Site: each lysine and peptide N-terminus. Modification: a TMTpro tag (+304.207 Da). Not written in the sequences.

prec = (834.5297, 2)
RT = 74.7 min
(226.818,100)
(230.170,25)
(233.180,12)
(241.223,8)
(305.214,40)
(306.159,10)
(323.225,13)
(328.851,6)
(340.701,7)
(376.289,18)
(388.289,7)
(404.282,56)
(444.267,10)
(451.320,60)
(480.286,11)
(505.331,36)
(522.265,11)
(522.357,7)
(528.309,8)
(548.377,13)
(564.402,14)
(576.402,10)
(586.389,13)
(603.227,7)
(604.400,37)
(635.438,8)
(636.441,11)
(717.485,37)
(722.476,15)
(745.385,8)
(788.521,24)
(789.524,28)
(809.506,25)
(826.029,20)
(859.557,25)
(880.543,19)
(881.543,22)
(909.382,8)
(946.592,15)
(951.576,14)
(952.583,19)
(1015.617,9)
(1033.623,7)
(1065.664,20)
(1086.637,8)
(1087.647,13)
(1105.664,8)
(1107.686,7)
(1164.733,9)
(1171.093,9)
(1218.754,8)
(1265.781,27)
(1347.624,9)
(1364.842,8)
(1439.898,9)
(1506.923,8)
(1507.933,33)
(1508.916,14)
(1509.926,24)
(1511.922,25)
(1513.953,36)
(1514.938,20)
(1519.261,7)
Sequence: VTVLAASSALK
Estimated confidence: 99%
Modifications: only the fixed ones
Formula: C63[13C]14H136N14[15N]4O21
Matched intensity: 44%
Backbone bonds with an ion: 10 of 10
Protein's organism: Bdellovibrio bacteriovorus
Ions assigned: 305.214 is intact tag; 376.289 is a1; 404.282 is b1; 451.320 is y1; 505.331 is b2; 564.402 is y2; 576.402 is a3; 586.389 is b3-H2O; 604.400 is b3; 635.438 is y3; 717.485 is b4; 722.476 is y4; 788.521 is b5; 809.506 is y5; 826.029 is prec-NH3^2; 859.557 is b6; 880.543 is y6; 946.592 is b7; 951.576 is y7; 1015.617 is b8-H2O; 1033.623 is b8; 1086.637 is b9-H2O

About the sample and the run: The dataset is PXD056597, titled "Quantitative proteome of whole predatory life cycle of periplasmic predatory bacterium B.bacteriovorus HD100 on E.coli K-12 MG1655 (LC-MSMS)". The material is from Bdellovibrio bacteriovorus HD100. Experimental condition: strain: HD100 and K-12 MG1655; material: cell pellet; genotype: wild type; medium: Ca/HEPES buffer. The proteins had been digested by trypsin. Spectrometer: Orbitrap Fusion Lumos.